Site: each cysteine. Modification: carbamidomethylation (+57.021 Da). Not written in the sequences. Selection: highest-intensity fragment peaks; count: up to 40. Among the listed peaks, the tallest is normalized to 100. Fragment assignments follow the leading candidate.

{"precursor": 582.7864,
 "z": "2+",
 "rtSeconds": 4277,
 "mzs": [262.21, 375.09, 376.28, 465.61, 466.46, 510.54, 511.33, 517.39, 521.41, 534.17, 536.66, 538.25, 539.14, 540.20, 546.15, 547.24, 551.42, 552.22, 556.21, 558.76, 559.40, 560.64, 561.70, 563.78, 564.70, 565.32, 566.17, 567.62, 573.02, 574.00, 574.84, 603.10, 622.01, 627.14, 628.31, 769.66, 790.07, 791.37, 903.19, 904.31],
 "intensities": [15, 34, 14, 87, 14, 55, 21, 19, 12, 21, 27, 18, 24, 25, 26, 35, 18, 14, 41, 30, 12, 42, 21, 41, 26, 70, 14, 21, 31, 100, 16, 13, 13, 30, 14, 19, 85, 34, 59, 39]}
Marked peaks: b2 = 262.21, b3 = 375.09, b4 = 538.25, y4-NH3 = 539.14, y4 = 556.21, precursor-H2O^2 = 574.00, y5 = 627.14, y5 iso1 = 628.31, y6 = 790.07, y7 = 903.19, y7 iso1 = 904.31
Peptide call: NFLYAWCGK(+6.02)
Estimated confidence: 0.99
Chemical formula: C49[13C]6H75N13O13S
Calculated mass: 1163.5529 Da
Mass error: +4.6 ppm
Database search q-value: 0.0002
Source protein: ATP-dependent RNA helicase A (Dhx9, O70133)
Protein positions: 6-14
Species: Mus musculus
Observed mass: 1163.558 Da
Stretches of unproven order: N1-F2, W6-K9

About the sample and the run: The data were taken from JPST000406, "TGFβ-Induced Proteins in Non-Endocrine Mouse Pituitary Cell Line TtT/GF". This one is from Mus musculus. Conditions of this sample: strain: TtT/GF; material: cultured cells; silac mix: vehicle (light) and TGFβ (heavy); fraction: fraction 19. Proteins were digested with trypsin. What were the spectra measured on? LTQ Orbitrap. Expect fragment mass errors of up to 0.5 m/z.